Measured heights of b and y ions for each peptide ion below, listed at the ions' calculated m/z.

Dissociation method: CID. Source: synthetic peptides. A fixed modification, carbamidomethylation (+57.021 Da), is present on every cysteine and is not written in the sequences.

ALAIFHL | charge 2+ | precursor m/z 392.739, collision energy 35
185.128: 0.35 "b2"
256.166: 0.11 "b3"
269.161: 0.02 "y2"
300.679: 0.03 "y5++"
327.192: 0.01 "b6++"
357.221: 0.03 "y6++"
369.250: 0.10 "b4"
416.229: 0.16 "y3"
529.313: 0.16 "y4"
600.350: 1.00 "y5"
653.377: 0.02 "b6"

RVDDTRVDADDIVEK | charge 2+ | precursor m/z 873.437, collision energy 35
276.155: 0.01 "y2"
371.204: 0.29 "b3"
375.224: 0.05 "y3"
479.241: 0.07 "b8++"
486.231: 1.00 "b4"
488.308: 0.22 "y4"
514.760: 0.02 "b9++"
572.273: 0.17 "b10++"
587.278: 0.03 "b5"
603.335: 0.38 "y5"
629.787: 0.48 "b11++"
686.329: 0.07 "b12++"
688.339: 0.01 "y12++"
718.362: 0.03 "y6"
735.863: 0.22 "b13++"
743.379: 0.06 "b6"
745.852: 0.02 "y13++"
789.399: 0.41 "y7"
795.386: 0.02 "y14++"
800.384: 0.84 "b14++"
842.448: 0.12 "b7"
904.426: 0.05 "y8"
957.475: 0.30 "b8"
1003.494: 0.04 "y9"
1028.512: 0.02 "b9"
1143.539: 0.31 "b10"
1159.595: 0.01 "y10"
1258.566: 0.17 "b11"
1260.643: 0.93 "y11"
1375.670: 0.22 "y12"
1490.697: 0.01 "y13"

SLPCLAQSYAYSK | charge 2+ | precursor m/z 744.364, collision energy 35
397.208: 0.01 "y3"
468.245: 0.01 "y4"
631.309: 0.02 "y5"
644.306: 1.00 "y11++"
718.341: 0.02 "y6"
846.399: 0.02 "y7"
917.436: 0.03 "y8"
1254.582: 0.01 "b11"
1287.604: 0.03 "y11"

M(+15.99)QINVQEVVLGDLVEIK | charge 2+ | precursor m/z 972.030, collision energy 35
276.101: 0.01 "b2"
389.185: 0.30 "b3"
488.308: 0.09 "y4"
503.228: 0.10 "b4"
542.834: 0.01 "y10++"
601.392: 0.18 "y5"
602.297: 0.41 "b5"
671.385: 0.01 "y12++"
716.419: 0.17 "y6"
730.355: 0.09 "b6"
773.440: 1.00 "y7"
834.483: 0.01 "y15++"
859.398: 0.14 "b7"
886.524: 0.74 "y8"
898.512: 0.03 "y16++"
958.466: 0.26 "b8"
985.593: 0.50 "y9"
1057.535: 0.40 "b9"
1084.661: 0.33 "y10"
1170.619: 0.48 "b10"
1213.704: 0.32 "y11"
1227.640: 0.08 "b11"
1341.762: 0.67 "y12"
1342.667: 0.46 "b12"
1440.831: 0.19 "y13"
1455.751: 0.08 "b13"
1554.874: 0.68 "y14"
1667.958: 0.19 "y15"
1683.862: 0.07 "b15"
1796.946: 0.04 "b16"

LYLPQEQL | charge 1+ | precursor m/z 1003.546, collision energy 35
389.203: 0.01 "y3"
614.314: 1.00 "y5"
615.350: 0.04 "b5"
727.398: 0.28 "y6"
744.393: 0.11 "b6"
872.451: 0.18 "b7"